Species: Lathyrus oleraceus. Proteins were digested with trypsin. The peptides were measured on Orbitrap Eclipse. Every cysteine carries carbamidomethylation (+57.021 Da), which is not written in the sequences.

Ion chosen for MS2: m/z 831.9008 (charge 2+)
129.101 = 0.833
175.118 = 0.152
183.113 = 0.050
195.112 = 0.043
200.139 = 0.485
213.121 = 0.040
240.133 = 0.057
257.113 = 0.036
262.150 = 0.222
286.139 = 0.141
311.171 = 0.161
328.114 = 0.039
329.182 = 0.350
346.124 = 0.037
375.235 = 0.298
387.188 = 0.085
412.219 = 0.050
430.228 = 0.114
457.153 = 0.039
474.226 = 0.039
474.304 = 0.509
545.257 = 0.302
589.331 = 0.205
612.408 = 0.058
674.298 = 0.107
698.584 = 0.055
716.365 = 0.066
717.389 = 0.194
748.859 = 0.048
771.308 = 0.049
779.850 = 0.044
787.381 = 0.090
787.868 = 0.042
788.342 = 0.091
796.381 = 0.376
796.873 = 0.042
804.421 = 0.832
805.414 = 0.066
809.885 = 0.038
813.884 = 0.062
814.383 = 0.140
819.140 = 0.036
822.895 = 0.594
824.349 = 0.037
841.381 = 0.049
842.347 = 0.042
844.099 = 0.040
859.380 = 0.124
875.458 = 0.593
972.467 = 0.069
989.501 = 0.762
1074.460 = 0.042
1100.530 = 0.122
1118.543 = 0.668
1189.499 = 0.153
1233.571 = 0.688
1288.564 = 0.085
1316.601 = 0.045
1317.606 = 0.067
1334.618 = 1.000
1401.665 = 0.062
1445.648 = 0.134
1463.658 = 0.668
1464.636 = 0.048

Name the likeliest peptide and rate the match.
AKETDENASQDVLSR
Certainty: 99%

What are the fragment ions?
175.12: y1, 183.11: b2-NH3, 200.14: b2, 262.15: y2, 311.17: b3-H2O, 328.11: int ETD-H2O, 329.18: b3, 346.12: int ETD, 375.24: y3, 412.22: b4-H2O, 430.23: b4, 474.30: y4, 545.26: b5, 589.33: y5, 674.30: b6, 717.39: y6, 787.87: y14-NH3++, 788.34: b7, 796.38: y14++, 804.42: y7, 822.90: prec-H2O++, 842.35: b8-NH3, 859.38: b8, 875.46: y8, 972.47: y9-NH3, 989.50: y9, 1074.46: b10, 1100.53: y10-H2O, 1118.54: y10, 1189.50: b11, 1233.57: y11, 1288.56: b12, 1316.60: y12-H2O, 1317.61: y12-H2O iso1, 1334.62: y12, 1445.65: y13-H2O, 1463.66: y13

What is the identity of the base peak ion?
m/z 1334.618 is due to y12, that is, the last 12 residues (TDENASQDVLSR), charge 1+.